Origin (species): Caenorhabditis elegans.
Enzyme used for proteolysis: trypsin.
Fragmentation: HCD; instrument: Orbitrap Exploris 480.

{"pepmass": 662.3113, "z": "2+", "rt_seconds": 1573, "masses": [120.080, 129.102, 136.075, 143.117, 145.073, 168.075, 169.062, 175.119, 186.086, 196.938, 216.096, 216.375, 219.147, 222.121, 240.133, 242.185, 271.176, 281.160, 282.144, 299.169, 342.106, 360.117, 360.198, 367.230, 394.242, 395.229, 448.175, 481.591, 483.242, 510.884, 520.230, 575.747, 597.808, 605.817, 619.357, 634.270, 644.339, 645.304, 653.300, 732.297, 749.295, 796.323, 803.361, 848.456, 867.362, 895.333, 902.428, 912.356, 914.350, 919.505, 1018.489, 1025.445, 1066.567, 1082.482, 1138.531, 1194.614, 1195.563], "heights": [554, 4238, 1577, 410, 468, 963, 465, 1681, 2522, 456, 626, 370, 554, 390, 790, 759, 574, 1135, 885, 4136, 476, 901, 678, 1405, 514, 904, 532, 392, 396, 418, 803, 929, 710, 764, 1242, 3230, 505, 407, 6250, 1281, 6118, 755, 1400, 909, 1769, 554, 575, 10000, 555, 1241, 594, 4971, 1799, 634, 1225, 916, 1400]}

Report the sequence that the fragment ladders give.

The neutral mass of the precursor (m/z 662.3113, 2+) is 1322.608 Da.

For the y series, read from the C-terminus and start from water plus a proton (19.018):
y1 175.119: +156.101 = R
y3 360.198: +185.079 = tentatively A + N, or G + Q, order unknown
y4 520.230: +160.032 = C(+57.02)
y5 634.270: +114.040 = N
y6 749.295: +115.025 = D
y7 912.356: +163.061 = Y
y8 1025.445: +113.089 = L/I
y9 1138.531: +113.086 = L/I
y10 1195.563: +57.032 = G
Delta (MH+ - last y): 128.05 = Q

b series, reading in from the N-terminus, initial value a proton (1.007):
b2 186.086: +185.079 = tentatively A + N, or G + Q, order unknown
b3 299.169: +113.083 = L/I

Sequence with mass gaps: QGLLYDNC(+57.02)<185.079>R. Any L could be I.

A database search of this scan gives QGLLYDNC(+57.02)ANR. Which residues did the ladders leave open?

185.079 Da is AN, whose residues add up to 185.080.
The whole peptide comes to 1322.604 Da, against 1322.608 measured.

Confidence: 0.99
What each peak is: 175.12 [y1] | 360.20 [y3] | 520.23 [y4] | 634.27 [y5] | 749.30 [y6] | 912.36 [y7] | 1025.45 [y8] | 1138.53 [y9] | 1195.56 [y10] | 186.09 [b2] | 299.17 [b3] | 895.33 [y7-NH3] | 448.18 [y7-NH3^2] | 168.08 [b2-H2O] | 169.06 [b2-NH3] | 281.16 [b3-H2O] | 282.14 [b3-NH3] | 394.24 [b4-H2O] | 395.23 [b4-NH3] | 271.18 [a3] | 653.30 [precursor-H2O^2] | 136.08 [imm(Y)]